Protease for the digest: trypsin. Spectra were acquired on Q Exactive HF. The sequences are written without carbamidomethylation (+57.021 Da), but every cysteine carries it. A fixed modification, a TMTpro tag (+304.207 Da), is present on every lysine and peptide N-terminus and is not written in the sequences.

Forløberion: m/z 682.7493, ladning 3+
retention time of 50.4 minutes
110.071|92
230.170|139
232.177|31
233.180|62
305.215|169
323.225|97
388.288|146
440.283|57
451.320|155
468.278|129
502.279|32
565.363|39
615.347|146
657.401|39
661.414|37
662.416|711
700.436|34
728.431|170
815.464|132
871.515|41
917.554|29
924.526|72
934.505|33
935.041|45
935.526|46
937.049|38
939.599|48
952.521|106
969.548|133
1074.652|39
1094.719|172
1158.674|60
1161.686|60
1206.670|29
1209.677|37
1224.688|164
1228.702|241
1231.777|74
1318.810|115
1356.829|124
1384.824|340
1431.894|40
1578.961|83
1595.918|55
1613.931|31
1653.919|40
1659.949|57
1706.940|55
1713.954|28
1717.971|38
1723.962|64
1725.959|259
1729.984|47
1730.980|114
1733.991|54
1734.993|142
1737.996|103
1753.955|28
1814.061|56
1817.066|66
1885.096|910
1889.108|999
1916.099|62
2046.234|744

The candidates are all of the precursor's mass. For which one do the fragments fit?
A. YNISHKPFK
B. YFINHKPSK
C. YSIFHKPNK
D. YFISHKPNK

Answer: D

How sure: 0.99
Ion assignments: {"y1": 451.320, "y2": 565.363, "y3": 662.416, "y4": 1094.719, "y5": 1231.777, "y6": 1318.810, "y7": 1431.894, "y8": 1578.961, "b1": 468.278, "b2": 615.347, "b3": 728.431, "b4": 815.464, "b5": 952.521, "b6": 1384.824, "b8": 1595.918, "b5-H2O": 934.505, "a1": 440.283, "a3": 700.436, "a5": 924.526, "a6": 1356.829, "prec": 2046.234, "internal SHK": 657.401, "imm(H)": 110.071, "cleaved tag": 305.215}